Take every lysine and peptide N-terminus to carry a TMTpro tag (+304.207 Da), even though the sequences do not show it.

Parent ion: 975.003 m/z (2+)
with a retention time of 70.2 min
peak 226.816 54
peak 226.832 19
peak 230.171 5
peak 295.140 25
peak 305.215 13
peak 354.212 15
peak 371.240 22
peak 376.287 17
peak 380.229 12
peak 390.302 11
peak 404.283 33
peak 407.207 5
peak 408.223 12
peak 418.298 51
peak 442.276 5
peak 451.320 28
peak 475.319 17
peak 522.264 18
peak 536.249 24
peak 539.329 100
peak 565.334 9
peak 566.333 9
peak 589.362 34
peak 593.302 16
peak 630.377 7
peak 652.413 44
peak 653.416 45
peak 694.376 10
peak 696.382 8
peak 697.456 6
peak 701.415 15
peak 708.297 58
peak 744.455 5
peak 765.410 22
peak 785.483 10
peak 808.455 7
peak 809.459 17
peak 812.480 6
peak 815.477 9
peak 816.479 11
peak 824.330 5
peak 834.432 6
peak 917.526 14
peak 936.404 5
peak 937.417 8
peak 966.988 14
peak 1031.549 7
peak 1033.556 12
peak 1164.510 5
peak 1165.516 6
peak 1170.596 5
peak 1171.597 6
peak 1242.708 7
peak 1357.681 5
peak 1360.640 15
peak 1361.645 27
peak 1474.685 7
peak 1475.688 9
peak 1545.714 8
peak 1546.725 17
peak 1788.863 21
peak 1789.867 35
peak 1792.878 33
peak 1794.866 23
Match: VANPVVELDGDEMTR (confidence 99%)
Modified residues: only the fixed ones; Elemental formula: C76[13C]7H138N20[15N]2O29S; Calculated monoisotopic mass: 1947.9896 Da; Share of listed intensity explained: 24%; Bonds covered: 8 of 14; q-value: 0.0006; From protein: Isocitrate dehydrogenase [NADP] (icdA, Q6MH39); Taxon: Bdellovibrio bacteriovorus
Fragment assignments:
305.215  intact tag
376.287  a1
404.283  b1
407.207  y3
475.319  b2
536.249  y4
589.362  b3
708.297  y6
785.483  b5
936.404  y8
1164.510  y10
1165.516  y10 iso1
1360.640  y12
1474.685  y13
1475.688  y13 iso1
1545.714  y14

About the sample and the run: The origin of the sample is Bdellovibrio bacteriovorus HD100. Recorded for this sample: strain: HD100 and K-12 MG1655; material: cell pellet; genotype: wild type; medium: Ca/HEPES buffer. The enzyme used for digestion was trypsin. Spectra from Orbitrap Fusion Lumos.